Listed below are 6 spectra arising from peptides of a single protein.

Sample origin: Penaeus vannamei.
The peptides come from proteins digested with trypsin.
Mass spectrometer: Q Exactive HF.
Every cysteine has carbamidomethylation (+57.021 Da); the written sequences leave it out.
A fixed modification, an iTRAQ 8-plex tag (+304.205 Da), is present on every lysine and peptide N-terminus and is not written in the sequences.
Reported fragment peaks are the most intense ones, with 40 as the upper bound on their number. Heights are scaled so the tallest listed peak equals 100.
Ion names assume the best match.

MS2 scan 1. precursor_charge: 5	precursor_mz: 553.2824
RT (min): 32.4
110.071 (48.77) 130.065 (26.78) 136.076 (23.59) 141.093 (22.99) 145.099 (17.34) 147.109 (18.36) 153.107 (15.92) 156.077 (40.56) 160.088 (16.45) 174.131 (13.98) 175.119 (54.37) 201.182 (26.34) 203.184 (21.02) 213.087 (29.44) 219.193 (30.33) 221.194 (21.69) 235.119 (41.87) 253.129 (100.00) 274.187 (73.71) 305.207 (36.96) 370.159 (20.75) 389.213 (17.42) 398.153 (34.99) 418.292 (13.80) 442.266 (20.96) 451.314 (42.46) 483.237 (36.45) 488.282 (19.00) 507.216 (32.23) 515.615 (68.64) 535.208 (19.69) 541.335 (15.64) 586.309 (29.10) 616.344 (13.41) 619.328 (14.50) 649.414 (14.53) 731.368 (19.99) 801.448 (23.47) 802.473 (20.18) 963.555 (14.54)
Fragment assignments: y1 (175.119); y2 (274.187); y3 (389.213); y4 (488.282); y5 (616.344); b1 (442.266); b2 (541.335); b6++ (483.237); b8+++ (515.615); b10+++ (586.309); imm. H (110.071)
Possible peptides:
1. HVHDGDFKPDFENQVDVR (confidence 0.90)

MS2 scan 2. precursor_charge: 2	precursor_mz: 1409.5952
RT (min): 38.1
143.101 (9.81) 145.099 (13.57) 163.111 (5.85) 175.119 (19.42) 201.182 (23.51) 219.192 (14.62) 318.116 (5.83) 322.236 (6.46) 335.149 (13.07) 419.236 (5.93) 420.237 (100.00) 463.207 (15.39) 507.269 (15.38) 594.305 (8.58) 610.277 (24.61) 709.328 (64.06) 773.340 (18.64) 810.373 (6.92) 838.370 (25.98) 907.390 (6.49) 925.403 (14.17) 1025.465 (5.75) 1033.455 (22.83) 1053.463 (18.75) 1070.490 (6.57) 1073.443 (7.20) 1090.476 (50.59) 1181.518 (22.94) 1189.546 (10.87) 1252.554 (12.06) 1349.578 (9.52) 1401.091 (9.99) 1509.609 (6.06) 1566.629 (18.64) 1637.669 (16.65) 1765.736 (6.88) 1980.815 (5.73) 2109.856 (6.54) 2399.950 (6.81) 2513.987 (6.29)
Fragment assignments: y1 (175.119); y2 (335.149); y3 (463.207); y4 (610.277); y5 (773.340); y7 (1033.455); y8 (1090.476); y9 (1189.546); y10 (1349.578); y11 (1509.609); y12 (1566.629); y13 (1637.669); y14 (1765.736); y16 (1980.815); y17 (2109.856); b1 (420.237); b2 (507.269); b3 (594.305); b4 (709.328); b5 (838.370); b6 (925.403); b7 (1053.463); b8 (1181.518); b9 (1252.554); y8-NH3 (1073.443); b6-H2O (907.390); a5 (810.373); a7 (1025.465); prec-NH3++ (1401.091)
Possible peptides:
1. DSSDESQQAGCCVGPYYFQCR (confidence 0.99)

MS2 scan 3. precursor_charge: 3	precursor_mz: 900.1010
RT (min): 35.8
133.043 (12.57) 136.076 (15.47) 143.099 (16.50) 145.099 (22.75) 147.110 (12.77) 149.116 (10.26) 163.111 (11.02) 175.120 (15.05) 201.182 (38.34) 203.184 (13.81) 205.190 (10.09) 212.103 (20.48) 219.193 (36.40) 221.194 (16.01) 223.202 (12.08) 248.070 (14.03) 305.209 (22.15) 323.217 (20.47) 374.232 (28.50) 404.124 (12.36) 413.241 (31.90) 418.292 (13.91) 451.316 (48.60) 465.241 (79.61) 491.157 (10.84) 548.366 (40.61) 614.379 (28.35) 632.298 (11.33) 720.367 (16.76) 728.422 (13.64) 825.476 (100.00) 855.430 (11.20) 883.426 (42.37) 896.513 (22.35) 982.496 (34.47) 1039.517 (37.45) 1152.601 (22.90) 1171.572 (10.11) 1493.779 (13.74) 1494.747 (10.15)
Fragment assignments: y1 (451.316); y2 (614.379); y3 (728.422); y4 (825.476); y4++ (413.241); y5 (896.513); y7 (1171.572); b1 (465.241); b4 (720.367); b5 (883.426); b6 (982.496); b7 (1039.517); b8 (1152.601); a5 (855.430); int(PN) (212.103); int(SC) (248.070); int(CQD) (404.124); int(SCQD) (491.157); imm. C(cam) (133.043); imm. Y (136.076)
Possible peptides:
1. CPTGYVGLSCQDCAPNYK (confidence 0.99)

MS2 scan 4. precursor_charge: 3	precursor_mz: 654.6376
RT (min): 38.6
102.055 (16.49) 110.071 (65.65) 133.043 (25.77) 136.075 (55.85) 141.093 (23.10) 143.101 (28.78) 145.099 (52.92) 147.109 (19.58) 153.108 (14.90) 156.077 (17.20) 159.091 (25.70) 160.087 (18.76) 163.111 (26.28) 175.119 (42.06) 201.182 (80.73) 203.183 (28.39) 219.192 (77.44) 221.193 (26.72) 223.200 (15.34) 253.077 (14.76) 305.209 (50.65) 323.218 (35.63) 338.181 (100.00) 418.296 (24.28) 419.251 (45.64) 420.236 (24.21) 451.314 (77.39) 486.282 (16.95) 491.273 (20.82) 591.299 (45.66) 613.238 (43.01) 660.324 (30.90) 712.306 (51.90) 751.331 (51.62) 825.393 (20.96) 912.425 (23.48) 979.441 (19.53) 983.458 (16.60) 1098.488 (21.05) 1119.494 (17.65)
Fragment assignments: y1 (175.119); y2 (338.181); y4 (613.238); y5 (712.306); y6 (825.393); y7 (912.425); y8 (983.458); y9 (1098.488); b1 (419.251); b3 (591.299); b4 (751.331); b6 (979.441); b8-H2O (1119.494); imm. C(cam) (133.043); imm. Y (136.075)
Possible peptides:
1. NGDCIDASLVCDYR (confidence 0.99)

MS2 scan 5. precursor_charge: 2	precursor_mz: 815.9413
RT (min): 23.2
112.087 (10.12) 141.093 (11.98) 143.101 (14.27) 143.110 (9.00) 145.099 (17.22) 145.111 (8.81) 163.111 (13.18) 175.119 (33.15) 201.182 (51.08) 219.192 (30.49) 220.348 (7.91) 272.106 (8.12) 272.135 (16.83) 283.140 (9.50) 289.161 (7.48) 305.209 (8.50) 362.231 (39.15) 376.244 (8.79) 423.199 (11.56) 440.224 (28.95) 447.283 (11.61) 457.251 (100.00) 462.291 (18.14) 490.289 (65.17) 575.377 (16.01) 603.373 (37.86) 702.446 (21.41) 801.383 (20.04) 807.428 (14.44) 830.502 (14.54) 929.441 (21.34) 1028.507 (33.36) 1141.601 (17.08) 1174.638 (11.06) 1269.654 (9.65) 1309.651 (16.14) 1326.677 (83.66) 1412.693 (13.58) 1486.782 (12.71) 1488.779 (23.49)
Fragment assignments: y1 (175.119); y2 (289.161); y4 (457.251); y7 (801.383); y8 (929.441); y9 (1028.507); y10 (1141.601); y11 (1269.654); b1 (362.231); b2 (490.289); b3 (603.373); b4 (702.446); b5 (830.502); b8 (1174.638); y2-NH3 (272.135); y4-NH3 (440.224); a2 (462.291); a3 (575.377); prec-NH3++ (807.428); int(PAN) (283.140); imm. R-NH3 (112.087)
Possible peptides:
1. GQIVQSQEPANR (confidence 0.99)

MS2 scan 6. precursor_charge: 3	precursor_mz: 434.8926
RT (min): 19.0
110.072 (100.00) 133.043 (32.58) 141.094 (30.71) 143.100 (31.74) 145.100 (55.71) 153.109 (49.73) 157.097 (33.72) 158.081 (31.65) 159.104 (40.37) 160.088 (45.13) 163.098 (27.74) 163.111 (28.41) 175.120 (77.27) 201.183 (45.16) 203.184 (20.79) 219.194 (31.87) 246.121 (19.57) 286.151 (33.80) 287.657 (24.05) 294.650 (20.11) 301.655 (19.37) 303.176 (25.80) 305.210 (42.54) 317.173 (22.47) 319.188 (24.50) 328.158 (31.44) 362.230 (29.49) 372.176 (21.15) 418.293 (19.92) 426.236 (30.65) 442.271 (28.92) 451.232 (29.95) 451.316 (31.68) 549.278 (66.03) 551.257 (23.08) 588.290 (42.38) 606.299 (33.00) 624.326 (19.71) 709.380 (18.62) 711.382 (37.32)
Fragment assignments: y1 (175.120); y3 (451.232); y4 (588.290); y4++ (294.650); b1 (442.271); b2++ (301.655); y2-H2O (286.151); imm. H (110.072); imm. C(cam) (133.043)
Possible peptides:
1. HCIHFER (confidence 0.98)

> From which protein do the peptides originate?
Putative basement membrane-specific heparan sulfate proteoglycan core protein-like (C7M84_024879, A0A423TZT5).

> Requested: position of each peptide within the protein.
HVHDGDFKPDFENQVDVR (2-19), GQIVQSQEPANR (33-44), CPTGYVGLSCQDCAPNYK (99-116), HCIHFER (257-263), DSSDESQQAGCCVGPYYFQCR (549-569), NGDCIDASLVCDYR (570-583).

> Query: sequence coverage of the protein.
The coverage comes to 90 of 690 residues, or 13%.